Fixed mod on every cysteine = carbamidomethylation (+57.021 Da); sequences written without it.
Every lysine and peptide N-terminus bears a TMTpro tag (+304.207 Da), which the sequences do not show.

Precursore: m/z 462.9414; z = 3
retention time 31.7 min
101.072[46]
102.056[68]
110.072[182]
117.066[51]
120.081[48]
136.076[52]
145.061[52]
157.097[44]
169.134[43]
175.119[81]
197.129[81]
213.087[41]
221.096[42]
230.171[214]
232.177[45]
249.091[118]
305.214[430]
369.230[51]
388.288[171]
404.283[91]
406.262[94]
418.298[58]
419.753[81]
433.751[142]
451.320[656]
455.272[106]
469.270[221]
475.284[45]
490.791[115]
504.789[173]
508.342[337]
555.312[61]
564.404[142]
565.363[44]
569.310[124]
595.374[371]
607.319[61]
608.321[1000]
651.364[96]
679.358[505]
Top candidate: TSDAISGK
Confidence: confident
Other candidates: -
PTMs: only the fixed ones; Elemental formula: C47[13C]14H105N11[15N]4O20; Precursor error: +0.9 ppm; Matched intensity: 57%; Bonds covered: 6 of 7; Observed mass: 1385.802 Da; Order taken from the database: S2-D3
Identified fragments: 117.07 is int. SG-CO; 145.06 is int. SG; 305.21 is tag ion; 406.26 is b1; 451.32 is y1; 475.28 is b2-H2O; 508.34 is y2; 595.37 is y3; 608.32 is b3; 651.36 is a4; 679.36 is b4

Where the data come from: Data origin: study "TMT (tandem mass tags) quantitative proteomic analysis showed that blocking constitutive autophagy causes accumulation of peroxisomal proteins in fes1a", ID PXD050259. The sample material stems from Arabidopsis thaliana. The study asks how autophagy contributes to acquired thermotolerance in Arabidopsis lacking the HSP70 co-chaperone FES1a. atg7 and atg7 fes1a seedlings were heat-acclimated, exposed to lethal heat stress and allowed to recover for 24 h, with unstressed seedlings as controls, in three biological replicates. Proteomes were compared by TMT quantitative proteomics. Experimental condition: material: seedlings; medium: MS solid medium. The digestion used trypsin. MS instrument: Q Exactive HF | fragmentation: HCD.